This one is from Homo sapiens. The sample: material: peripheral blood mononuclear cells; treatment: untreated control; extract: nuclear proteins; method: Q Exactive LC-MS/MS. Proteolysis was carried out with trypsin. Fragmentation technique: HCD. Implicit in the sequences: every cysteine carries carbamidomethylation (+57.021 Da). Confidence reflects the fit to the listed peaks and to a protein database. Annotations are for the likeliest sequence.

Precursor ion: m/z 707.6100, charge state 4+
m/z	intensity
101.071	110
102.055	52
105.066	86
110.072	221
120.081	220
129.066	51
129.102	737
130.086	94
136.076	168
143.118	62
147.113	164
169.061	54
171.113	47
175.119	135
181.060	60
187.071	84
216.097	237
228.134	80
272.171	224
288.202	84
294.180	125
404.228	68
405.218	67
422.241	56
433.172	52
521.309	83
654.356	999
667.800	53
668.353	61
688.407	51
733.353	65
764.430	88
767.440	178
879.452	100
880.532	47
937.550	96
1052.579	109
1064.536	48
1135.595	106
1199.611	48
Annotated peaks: y1 (147.11); y2 (294.18); y3 (422.24); y4 (521.31); y7 (764.43); y8 (879.45); y10 (1064.54); b2 (187.07); b13(2+) (733.35); y1-H2O (129.10); y1-NH3 (130.09); y3-H2O (404.23); y3-NH3 (405.22); b2-H2O (169.06); b12-H2O(2+) (667.80); a1 (102.06); int. VAG (228.13); Q immonium (101.07); H immonium (110.07); F immonium (120.08)
First choice: EGVKTENN(deam)DHINLKVAGQDGSVVQFK (prob. 0.30) or EGVKTEN(deam)NDHINLKVAGQDGSVVQFK (prob. 0.30) or EGVKTENNDHIN(deam)LKVAGQDGSVVQFK (prob. 0.25)
Source protein: Small ubiquitin-related modifier 2 (SUMO2, P61956)
Residues: 8-33
Taxon: Homo sapiens